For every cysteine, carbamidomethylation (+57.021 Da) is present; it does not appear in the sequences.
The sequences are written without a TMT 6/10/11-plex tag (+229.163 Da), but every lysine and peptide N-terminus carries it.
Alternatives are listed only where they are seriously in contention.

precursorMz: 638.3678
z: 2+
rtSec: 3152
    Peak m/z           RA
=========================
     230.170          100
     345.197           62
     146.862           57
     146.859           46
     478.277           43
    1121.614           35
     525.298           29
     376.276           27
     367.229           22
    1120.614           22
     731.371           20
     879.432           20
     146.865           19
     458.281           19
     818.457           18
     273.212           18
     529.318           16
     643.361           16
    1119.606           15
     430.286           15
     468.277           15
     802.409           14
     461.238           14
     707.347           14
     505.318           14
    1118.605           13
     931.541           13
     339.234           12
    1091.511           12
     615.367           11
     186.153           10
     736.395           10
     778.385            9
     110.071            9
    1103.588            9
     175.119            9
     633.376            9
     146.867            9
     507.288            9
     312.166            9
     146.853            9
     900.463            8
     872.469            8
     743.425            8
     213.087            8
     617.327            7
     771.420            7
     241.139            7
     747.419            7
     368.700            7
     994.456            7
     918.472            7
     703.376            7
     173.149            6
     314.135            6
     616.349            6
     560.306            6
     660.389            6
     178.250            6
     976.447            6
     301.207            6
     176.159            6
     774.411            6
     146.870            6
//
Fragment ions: y1 +K 376.276; y2 +E 505.318; y3 +Q 633.376; y4 +N 747.419; y5 +A 818.457; y6 +I 931.541; b1 +D 345.197; b2 +I 458.281; b3 +A 529.318; b4 +N 643.361; b5 +Q 771.420; b6 +E 900.463; y3-H2O 615.367; y3-NH3 616.349; a2 430.286; a5 743.425; a6 872.469; intact tag 230.170
Best match: DIANQEK
Reliability: 99%
Alternative assignments: -
Elemental formula: C49[13C]8H96N12[15N]2O18; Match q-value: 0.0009; Order not shown by the fragments: none

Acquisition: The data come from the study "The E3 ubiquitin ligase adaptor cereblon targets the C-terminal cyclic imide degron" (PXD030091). Species listed for the study: Homo sapiens and Bos taurus. The sample: strain: MM.1S; material: cells. Proteolysis: trypsin. Instrument = Orbitrap Fusion Lumos; fragmentation = HCD.